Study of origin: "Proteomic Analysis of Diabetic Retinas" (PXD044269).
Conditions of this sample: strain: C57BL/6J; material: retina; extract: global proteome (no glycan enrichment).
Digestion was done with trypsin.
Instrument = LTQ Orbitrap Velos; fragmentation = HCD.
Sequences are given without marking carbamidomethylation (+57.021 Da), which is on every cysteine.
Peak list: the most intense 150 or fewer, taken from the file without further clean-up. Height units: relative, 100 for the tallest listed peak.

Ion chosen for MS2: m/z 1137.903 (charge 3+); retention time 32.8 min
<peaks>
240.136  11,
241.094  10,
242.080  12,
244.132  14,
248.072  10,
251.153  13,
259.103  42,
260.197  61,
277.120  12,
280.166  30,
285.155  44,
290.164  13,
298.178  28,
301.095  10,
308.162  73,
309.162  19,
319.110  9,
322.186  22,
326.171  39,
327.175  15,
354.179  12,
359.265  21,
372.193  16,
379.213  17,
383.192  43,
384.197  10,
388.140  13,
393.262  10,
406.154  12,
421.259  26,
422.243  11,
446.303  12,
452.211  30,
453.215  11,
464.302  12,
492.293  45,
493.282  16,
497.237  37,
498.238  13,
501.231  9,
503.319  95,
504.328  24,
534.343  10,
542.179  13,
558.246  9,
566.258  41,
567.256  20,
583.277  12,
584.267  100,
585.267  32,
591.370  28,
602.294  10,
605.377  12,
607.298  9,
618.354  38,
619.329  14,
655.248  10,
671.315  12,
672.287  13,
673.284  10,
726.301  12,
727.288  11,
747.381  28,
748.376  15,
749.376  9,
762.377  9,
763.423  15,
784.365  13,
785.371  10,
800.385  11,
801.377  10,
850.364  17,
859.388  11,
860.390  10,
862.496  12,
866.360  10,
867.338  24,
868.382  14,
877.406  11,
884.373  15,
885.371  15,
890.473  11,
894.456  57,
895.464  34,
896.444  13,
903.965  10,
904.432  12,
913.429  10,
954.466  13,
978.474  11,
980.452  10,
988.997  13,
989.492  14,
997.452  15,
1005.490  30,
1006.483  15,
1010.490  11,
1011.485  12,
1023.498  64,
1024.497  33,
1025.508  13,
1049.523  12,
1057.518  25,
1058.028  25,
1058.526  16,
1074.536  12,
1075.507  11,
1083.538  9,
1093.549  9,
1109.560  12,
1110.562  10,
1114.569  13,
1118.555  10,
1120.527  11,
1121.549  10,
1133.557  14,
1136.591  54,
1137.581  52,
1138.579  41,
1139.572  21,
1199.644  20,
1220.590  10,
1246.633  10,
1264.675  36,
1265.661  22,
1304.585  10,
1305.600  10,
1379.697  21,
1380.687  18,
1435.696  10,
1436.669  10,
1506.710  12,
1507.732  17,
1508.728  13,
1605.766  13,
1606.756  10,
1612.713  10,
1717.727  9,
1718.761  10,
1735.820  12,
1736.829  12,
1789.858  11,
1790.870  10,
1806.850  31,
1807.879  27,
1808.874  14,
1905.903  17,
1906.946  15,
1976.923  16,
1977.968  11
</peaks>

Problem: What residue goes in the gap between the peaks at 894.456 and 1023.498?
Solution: The distance between the peaks is 129.042, which fits the residue mass of glutamate (E), 129.043.

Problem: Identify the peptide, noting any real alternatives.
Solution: [-17.0265]-QTIGNSCGTIGLIHAVANNQDKLEFEDGSVLK, 99%

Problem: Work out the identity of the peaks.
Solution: 241.094 = GNS-H2O internal; 248.072 = SC internal; 259.103 = GNS internal; 260.197 = y2+; 277.120 = EF internal; 285.155 = IGN internal; 298.178 = a3+; 308.162 = b3-H2O+; 309.162 = b3-H2O+ isotope; 322.186 = IHA internal; 326.171 = b3+; 327.175 = b3+ isotope; 359.265 = y3+; 383.192 = b4+; 384.197 = b4+ isotope; 446.303 = y4+; 497.237 = b5+; 498.238 = b5+ isotope; 503.319 = y5+; 566.258 = b6-H2O+; 584.267 = b6+; 585.267 = b6+ isotope; 618.354 = y6+; 747.381 = y7+; 894.456 = y8+; 895.464 = y8+ isotope; 988.997 = y18++; 989.492 = y18++ isotope; 997.452 = b10-H2O+; 1005.490 = y9-H2O+; 1023.498 = y9+; 1024.497 = y9+ isotope; 1025.508 = y9+ 2nd isotope; 1057.518 = y19++; 1058.028 = y19++ isotope; 1058.526 = y19++ 2nd isotope; 1264.675 = y11+; 1379.697 = y12+; 1435.696 = b14+; 1789.858 = y16-NH3+; 1790.870 = y16-NH3+ isotope